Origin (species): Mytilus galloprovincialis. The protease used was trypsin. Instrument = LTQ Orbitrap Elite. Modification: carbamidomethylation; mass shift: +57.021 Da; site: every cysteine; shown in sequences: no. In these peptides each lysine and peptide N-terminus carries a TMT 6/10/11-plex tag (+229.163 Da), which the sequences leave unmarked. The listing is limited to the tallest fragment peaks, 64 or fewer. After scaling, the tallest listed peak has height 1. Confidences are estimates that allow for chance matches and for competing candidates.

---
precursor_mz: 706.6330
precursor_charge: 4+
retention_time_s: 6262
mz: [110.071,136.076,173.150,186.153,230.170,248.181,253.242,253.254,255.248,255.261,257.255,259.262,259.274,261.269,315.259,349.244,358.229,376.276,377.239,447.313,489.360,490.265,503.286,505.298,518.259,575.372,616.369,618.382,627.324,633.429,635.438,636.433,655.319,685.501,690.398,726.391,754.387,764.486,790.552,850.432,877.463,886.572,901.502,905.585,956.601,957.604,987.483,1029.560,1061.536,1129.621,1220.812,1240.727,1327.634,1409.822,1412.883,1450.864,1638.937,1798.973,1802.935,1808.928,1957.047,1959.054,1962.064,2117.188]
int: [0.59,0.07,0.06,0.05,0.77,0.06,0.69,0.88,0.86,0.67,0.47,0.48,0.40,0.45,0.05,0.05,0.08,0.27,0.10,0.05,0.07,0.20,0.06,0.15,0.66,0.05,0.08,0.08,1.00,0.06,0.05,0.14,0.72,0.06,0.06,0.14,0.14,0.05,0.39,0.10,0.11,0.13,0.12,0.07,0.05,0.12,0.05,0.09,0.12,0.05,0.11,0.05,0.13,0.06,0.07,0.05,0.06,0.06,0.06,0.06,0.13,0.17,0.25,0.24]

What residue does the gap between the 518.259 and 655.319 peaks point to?
Taking the difference yields 137.060, in agreement with histidine (H), residue mass 137.059.

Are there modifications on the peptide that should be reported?
Negative.

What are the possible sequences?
{"AGCHVIGTCSTDDKVQFLK": "99%"}

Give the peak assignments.
| m/z | ion |
|---|---|
| 627.324 | a4 |
| 230.170 | tag ion |
| 655.319 | b4 |
| 518.259 | b3 |
| 110.071 | imm. H |
| 376.276 | y1 |
| 490.265 | a3 |
| 754.387 | b5 |
| 726.391 | a5 |
| 636.433 | y3 |
| 1957.047 | y13 |
| 1220.812 | y6 |
| 358.229 | b2 |
| 489.360 | y2 |
| 1798.973 | y11 |
| 1638.937 | y10 |
| 764.486 | y4 |
| 1450.864 | y8 |